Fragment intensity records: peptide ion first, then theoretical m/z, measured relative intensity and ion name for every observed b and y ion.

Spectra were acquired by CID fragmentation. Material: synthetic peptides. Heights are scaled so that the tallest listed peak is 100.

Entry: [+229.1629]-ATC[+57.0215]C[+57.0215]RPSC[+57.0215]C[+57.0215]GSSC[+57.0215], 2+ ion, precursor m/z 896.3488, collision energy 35
266.081	3	y2
301.207	10	b1
353.113	1	y3
402.255	8	b2
410.134	2	y4
488.239	1	b6^2
531.755	3	b7^2
562.286	10	b3
570.165	4	y5
611.770	3	b8^2
691.785	17	b9^2
720.296	19	b10^2
722.316	10	b4
730.195	6	y6
746.249	2	y12^2
763.812	47	b11^2
807.328	76	b12^2
817.227	4	y7
878.417	100	b5
914.280	28	y8
975.470	1	b6
1062.502	5	b7
1070.381	9	y9
1222.533	3	b8
1230.412	11	y10
1390.443	17	y11
1439.585	2	b10
1491.490	36	y12
1526.617	5	b11
1613.649	2	b12

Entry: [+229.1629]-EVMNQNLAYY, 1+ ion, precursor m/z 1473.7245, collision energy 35
458.281	4	b2
589.322	6	b3
703.365	9	b4
831.423	15	b5
945.466	39	b6
1058.550	66	b7
1129.587	100	b8
1292.651	96	b9

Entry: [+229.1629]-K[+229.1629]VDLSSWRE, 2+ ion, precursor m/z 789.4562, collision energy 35
457.807	3	b4^2
490.241	4	y3
501.323	5	b5^2
544.839	6	b6^2
577.273	4	y4
587.428	27	b1
637.879	8	b7^2
664.305	6	y5
686.497	17	b2
715.930	63	b8^2
777.389	84	y6
801.523	100	b3
892.416	7	y7
914.608	4	b4
991.484	11	y8
1001.640	3	b5
1088.672	4	b6
1274.751	3	b7

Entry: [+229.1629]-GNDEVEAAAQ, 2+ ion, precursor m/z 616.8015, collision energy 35
218.114	15	y2
289.151	10	y3
360.188	10	y4
401.235	5	b2
489.230	10	y5
516.262	15	b3
588.299	45	y6
645.304	10	b4
717.341	5	y7
744.373	40	b5
832.368	10	y8
873.415	45	b6
944.452	60	b7
946.411	10	y9
1015.489	100	b8

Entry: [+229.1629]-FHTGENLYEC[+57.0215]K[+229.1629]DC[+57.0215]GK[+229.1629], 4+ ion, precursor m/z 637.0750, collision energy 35
257.652	1	b2^2
308.176	2	b3^2
336.687	1	b4^2
376.276	3	y1
377.239	2	b1
401.208	8	b5^2
409.219	2	y6^3
433.297	9	y2
452.233	2	y7^3
458.230	32	b6^2
506.588	8	y8^3
514.298	48	b2
533.310	7	y5^2
544.283	3	y9^3
582.297	11	y10^3
593.328	8	y3
596.303	18	b8^2
613.325	47	y6^2
615.345	20	b3
625.311	1	y11^3
644.318	1	y12^3
651.657	7	b12^3
660.825	12	b9^2
672.367	4	b4
677.847	71	y7^2
705.001	5	b13^3
708.355	8	y4
724.008	1	b14^3
740.840	5	b10^2
759.378	100	y8^2
801.409	3	b5
815.920	15	y9^2
872.942	14	y10^2
915.452	3	b6
919.469	1	b11^2
937.463	2	y11^2
965.974	3	y12^2
1028.536	4	b7

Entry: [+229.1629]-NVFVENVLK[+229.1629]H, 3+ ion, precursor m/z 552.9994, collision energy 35
156.077	3	y1
257.171	2	y2^2
313.713	9	y3^2
363.247	4	y4^2
420.269	8	y5^2
443.282	3	b2
484.790	4	y6^2
513.335	26	y2
534.324	35	y7^2
590.350	3	b3
626.419	21	y3
657.393	1	y9^2
689.418	14	b4
725.487	3	y4
751.461	100	b9^2
818.461	11	b5
839.530	2	y5
932.504	15	b6
1031.572	8	b7
1144.656	1	b8

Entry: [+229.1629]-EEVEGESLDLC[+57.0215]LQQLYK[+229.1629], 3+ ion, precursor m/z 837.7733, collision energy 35
359.213	5	b1
376.276	77	y1
454.774	2	y5^2
488.255	7	b2
511.316	3	y6^2
539.339	100	y2
587.324	10	b3
591.331	10	y7^2
647.873	5	y8^2
652.423	29	y3
705.387	10	y9^2
716.366	15	b4
761.929	7	y10^2
773.388	21	b5
780.482	28	y4
805.445	69	y11^2
869.966	2	y12^2
898.477	5	y13^2
902.430	18	b6
908.540	13	y5
962.998	3	y14^2
989.462	5	b7
1012.532	3	y15^2
1021.624	8	y6
1077.053	3	y16^2
1102.547	10	b8
1181.655	5	y7
1217.573	11	b9
1330.658	18	b10
1409.766	2	y9
1490.688	7	b11
1603.772	5	b12
1731.831	3	b13

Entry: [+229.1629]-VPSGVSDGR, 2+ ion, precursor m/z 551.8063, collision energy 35
175.119	3	y1
232.140	69	y2
329.239	59	b1
387.691	2	y8^2
426.291	1	b2
434.199	1	y4
513.323	6	b3
533.268	5	y5
570.345	2	b4
590.289	2	y6
669.413	7	b5
677.321	2	y7
756.445	7	b6
774.374	100	y8
871.472	90	b7
928.494	3	b8

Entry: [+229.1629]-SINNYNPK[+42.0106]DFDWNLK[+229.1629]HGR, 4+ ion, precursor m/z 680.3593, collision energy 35
317.202	1	b1
380.559	3	y7^3
430.286	4	b2
477.296	1	y6^2
544.329	6	b3
570.335	8	y7^2
595.320	89	y12^3
601.822	1	b8^2
627.849	4	y8^2
658.372	23	b4
659.335	16	b9^2
687.688	1	y14^3
701.383	5	y9^2
726.457	1	y4
758.897	8	y10^2
821.435	10	b5
829.766	2	b16^3
839.541	1	y5
843.949	6	y11^2
848.773	2	b17^3
883.423	4	b12^2
892.476	100	y12^2
935.478	16	b6
940.444	3	b13^2
949.497	22	y13^2
1202.637	1	b8

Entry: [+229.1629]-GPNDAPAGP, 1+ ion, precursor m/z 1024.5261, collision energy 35
341.182	2	y4
498.287	4	b3
613.314	100	b4
684.351	46	b5
738.342	3	y8
781.404	3	b6
852.441	14	b7
909.463	25	b8

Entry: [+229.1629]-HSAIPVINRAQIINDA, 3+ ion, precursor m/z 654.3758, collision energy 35
205.082	1	y2
319.125	12	y3
319.695	1	b4^2
368.221	1	b5^2
417.755	3	b6^2
432.209	12	y4
474.297	4	b7^2
507.770	1	y9^2
525.298	6	b3
531.319	3	b8^2
545.293	12	y5
564.312	3	y10^2
609.369	21	b9^2
613.846	2	y11^2
638.382	15	b4
644.888	11	b10^2
673.352	3	y6
708.917	30	b11^2
718.915	1	y13^2
744.389	4	y7
754.433	2	y14^2
765.459	98	b12^2
822.001	100	b13^2
834.503	2	b6
879.023	27	b14^2
900.490	1	y8
936.536	4	b15^2
1014.533	1	y9

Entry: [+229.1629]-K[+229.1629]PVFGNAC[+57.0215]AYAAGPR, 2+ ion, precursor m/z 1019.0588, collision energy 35
400.230	1	y4
471.267	1	y5
586.863	6	b7^2
587.428	49	b1
634.331	2	y6
666.879	4	b8^2
684.481	1	b2
702.397	7	b9^2
705.368	2	y7
783.549	10	b3
819.447	8	b11^2
854.966	6	b12^2
865.398	2	y8
883.477	4	b13^2
930.618	6	b4
932.003	4	b14^2
936.436	3	y9
987.639	15	b5
1050.479	2	y10
1101.682	2	b6
1107.500	9	y11
1172.719	2	b7
1254.568	8	y12
1332.750	1	b8
1353.637	2	y13
1403.787	2	b9
1450.690	100	y14
1566.850	3	b10
1637.887	3	b11
1708.925	3	b12
1765.946	2	b13
1862.999	2	b14

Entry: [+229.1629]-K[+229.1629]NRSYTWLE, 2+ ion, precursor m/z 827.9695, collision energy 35
472.806	2	b4^2
554.337	6	b5^2
587.428	11	b1
604.861	10	b6^2
697.901	86	b7^2
701.471	4	b2
711.335	2	y5
754.443	100	b8^2
798.367	9	y6
857.572	2	b3
954.468	3	y7
1068.511	6	y8
1107.667	3	b5
1208.715	3	b6
1394.794	2	b7